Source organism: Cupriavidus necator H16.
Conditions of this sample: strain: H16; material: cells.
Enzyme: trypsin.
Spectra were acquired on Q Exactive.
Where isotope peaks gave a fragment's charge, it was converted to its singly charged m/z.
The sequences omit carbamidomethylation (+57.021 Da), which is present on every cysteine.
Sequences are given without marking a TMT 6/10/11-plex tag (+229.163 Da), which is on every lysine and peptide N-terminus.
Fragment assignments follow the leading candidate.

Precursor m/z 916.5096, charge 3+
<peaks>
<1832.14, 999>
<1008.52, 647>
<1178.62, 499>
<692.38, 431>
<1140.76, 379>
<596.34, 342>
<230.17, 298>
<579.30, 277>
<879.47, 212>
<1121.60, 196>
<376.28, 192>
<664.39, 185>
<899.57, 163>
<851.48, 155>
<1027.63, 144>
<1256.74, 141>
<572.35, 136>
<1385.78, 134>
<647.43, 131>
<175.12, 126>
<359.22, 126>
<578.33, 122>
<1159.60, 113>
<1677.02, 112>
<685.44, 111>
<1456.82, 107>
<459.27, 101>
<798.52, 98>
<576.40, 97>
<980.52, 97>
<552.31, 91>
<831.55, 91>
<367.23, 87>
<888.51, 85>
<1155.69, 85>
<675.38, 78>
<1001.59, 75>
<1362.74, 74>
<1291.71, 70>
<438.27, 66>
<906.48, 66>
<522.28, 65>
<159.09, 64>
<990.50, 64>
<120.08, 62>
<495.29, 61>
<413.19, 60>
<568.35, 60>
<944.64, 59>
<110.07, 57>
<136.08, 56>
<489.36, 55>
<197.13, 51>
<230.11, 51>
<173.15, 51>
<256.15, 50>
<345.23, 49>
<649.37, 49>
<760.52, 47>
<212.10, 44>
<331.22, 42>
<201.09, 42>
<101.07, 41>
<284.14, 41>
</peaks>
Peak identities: y1 +R 175.12 | y3 +GL 345.23 | y4 +N 459.27 | y5 +L 572.35 | y6 +L 685.44 | y7 +L 798.52 | y8 +T 899.57 | y9 +Q 1027.63 | y10 +Q 1155.69 | y11 +T 1256.74 | y12 +E 1385.78 | y13 +A 1456.82 | b1 +H 367.23 | b2 +A 438.27 | b3 +G 495.29 | b4 +T 596.34 | b6 +PW 879.47 | b7 +E 1008.52 | b8 +L 1121.60 | b9 +G 1178.62 | b10 +L 1291.71 | b11 +A 1362.74 | b4-H2O 578.33 | b5-H2O 675.38 | b7-H2O 990.50 | a4 568.35 | a6 851.48 | a7 980.52 | internal-AE 201.09 | internal-TQ-H2O 212.10 | internal-TQ 230.11 | internal-PW-CO 256.15 | internal-PW 284.14 | internal-PWE 413.19 | Q immonium 101.07 | H immonium 110.07 | W immonium 159.09 | tag ion 230.17
Candidate: HAGTPWELGLAETQQTLLLNGLR, firm, 99%
Mods: only the fixed ones
Elemental formula: C120[13C]4H200N33[15N]O36
Matched intensity: 55%
Backbone bonds with an ion: 20 of 22
Source protein: Glutamate synthase [NADPH] large chain (gltB1, Q0K672)
Species: Cupriavidus necator
Neutral mass: 2746.507 Da